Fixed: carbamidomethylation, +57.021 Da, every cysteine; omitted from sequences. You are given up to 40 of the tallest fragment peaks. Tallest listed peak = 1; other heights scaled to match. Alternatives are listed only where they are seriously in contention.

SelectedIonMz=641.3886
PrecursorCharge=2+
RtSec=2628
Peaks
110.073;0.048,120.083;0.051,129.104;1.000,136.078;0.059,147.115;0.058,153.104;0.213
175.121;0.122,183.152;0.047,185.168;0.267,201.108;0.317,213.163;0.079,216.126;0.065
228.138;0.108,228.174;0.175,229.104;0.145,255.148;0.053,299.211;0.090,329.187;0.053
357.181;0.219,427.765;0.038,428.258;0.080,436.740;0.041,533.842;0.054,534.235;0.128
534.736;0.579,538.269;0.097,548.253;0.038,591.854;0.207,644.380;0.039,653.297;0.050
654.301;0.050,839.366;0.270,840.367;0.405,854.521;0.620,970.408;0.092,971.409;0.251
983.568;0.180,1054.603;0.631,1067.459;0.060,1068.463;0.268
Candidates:
  VKAEPINELLR (0.99)
Elemental formula: C57H100N16O17
Error: +13.6 ppm
Matched intensity: 33%
Bond coverage: 6 of 10
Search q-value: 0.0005
Precursor neutral mass: 1280.763 Da
Residues the ladder does not order: P5-I6, N7-L10
What each peak is:
175.121	y1
228.174	b2
299.211	b3
329.187	int KAE
357.181	int INE
427.765	y7++
428.258	b4
591.854	y10++
644.380	y5
854.521	y7
983.568	y8
1054.603	y9
Apparently also in the isolation window: LVPMGEDFSER (2+, m/z 640.31): b2 213.163, y4 538.269, y5 653.297, y7 839.366, y8 970.408, y9 1067.459

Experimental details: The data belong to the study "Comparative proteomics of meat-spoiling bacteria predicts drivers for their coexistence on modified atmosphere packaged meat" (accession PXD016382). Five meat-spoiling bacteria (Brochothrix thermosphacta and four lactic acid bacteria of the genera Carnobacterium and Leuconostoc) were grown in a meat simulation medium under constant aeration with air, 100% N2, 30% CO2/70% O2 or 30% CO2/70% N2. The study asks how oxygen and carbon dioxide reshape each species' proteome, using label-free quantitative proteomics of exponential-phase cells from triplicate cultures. Sample details: material: bacterial cells; medium: meat simulation medium; time: exponential growth phase. Protein digestion was performed with trypsin. Which instrument and fragmentation? Q Exactive HF-X and HCD.